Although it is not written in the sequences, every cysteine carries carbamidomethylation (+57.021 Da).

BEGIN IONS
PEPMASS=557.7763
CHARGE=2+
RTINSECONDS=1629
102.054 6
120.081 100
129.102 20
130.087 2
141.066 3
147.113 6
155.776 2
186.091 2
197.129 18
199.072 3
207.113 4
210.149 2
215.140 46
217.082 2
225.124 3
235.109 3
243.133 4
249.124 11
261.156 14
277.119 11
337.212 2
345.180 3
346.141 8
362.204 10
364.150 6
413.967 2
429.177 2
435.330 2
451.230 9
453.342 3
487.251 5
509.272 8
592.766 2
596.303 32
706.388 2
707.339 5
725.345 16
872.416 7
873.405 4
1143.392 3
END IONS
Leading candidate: ELFESFTNK, secure
Formula: C51H75N11O17
Matched intensity: 84%
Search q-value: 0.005
Organism: Acanthamoeba castellanii
Observed mass: 1113.538 Da
Order taken from the database: E1-L2
What each peak is: 102.054 a_1, 120.081 imm(F), 129.102 y_1-H2O, 130.087 y_1-NH3, 147.113 y_1, 199.072 int. ES-H2O, 207.113 int. SF-CO, 215.140 a_2, 217.082 int. ES, 225.124 b_2-H2O, 235.109 int. SF, 243.133 b_2, 249.124 int. FT, 261.156 y_2, 277.119 int. FE, 345.180 y_3-NH3, 346.141 int. FES-H2O, 362.204 y_3, 364.150 int. FES, 509.272 y_4, 596.303 y_5, 707.339 y_6-H2O, 725.345 y_6, 872.416 y_7

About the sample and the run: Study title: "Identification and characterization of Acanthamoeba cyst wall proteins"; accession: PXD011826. The biological source of the sample is Acanthamoeba castellanii str. Neff. Protease for the digest: trypsin.